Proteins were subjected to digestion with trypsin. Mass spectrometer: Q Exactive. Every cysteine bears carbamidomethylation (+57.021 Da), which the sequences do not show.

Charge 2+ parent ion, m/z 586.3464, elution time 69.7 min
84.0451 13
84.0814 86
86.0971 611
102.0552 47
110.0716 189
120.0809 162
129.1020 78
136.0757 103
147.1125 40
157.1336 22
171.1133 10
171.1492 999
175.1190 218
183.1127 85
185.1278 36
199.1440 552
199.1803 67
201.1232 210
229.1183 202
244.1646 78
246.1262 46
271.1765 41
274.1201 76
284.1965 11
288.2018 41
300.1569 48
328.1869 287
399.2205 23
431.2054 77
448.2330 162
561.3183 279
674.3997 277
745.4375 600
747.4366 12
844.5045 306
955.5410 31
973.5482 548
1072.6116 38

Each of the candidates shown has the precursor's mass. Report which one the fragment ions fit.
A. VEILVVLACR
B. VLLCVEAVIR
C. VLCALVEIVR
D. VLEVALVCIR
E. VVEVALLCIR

E = VVEVALLCIR. Compare the matched b and y ions: 3 for A, 3 for B, 2 for C, 4 for D and 11 for E.

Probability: 0.99
Fragment assignments: y1 = 175.1190 | y2 = 288.2018 | y3 = 448.2330 | y4 = 561.3183 | y5 = 674.3997 | y6 = 745.4375 | y7 = 844.5045 | y8 = 973.5482 | y9 = 1072.6116 | b2 = 199.1440 | b3 = 328.1869 | y2-NH3 = 271.1765 | y3-NH3 = 431.2054 | y8-H2O = 955.5410 | a2 = 171.1492 | int. AL-CO = 157.1336 | int. VA = 171.1133 | int. AL = 185.1278 | int. VE-CO = 201.1232 | int. VE = 229.1183 | int. LC-CO = 246.1262 | int. LC = 274.1201 | int. VAL = 284.1965 | int. EVA = 300.1569 | int. VEVA = 399.2205 | imm(E-H2O) = 84.0451 | imm(L/I) = 86.0971 | imm(E) = 102.0552